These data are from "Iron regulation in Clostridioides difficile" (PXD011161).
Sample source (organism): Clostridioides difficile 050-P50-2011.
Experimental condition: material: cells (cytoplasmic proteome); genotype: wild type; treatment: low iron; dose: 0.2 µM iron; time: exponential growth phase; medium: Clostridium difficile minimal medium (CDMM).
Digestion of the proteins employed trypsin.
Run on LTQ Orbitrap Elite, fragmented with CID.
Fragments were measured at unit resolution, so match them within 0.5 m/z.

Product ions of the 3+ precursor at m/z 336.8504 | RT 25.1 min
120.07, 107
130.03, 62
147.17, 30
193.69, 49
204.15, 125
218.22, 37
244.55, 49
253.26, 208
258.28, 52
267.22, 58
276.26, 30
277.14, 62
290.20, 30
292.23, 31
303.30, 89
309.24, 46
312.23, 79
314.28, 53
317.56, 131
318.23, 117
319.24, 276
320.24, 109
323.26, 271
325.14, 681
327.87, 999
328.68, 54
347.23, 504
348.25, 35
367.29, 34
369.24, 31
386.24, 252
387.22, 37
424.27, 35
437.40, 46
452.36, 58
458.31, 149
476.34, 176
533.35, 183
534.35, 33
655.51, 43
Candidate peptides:
  KEQFESLK (confidence 99%)
Elemental formula: C45H73N11O15
Precursor error: +0.6 ppm
Neutral mass: 1007.529 Da
Stretches of unproven order: K1-Q3, S6-L7
Ion assignments: y3 at 347.23, b3 at 386.24, b4 at 533.35, y4 at 476.34, y4-H2O at 458.31, immonium F at 120.07, y5-H2O^2 at 303.30, y5^2 at 312.23, b4^2 at 267.22, b3^2 at 193.69, b3+i at 387.22, b4+i at 534.35, b3-NH3 at 369.24, y1 at 147.17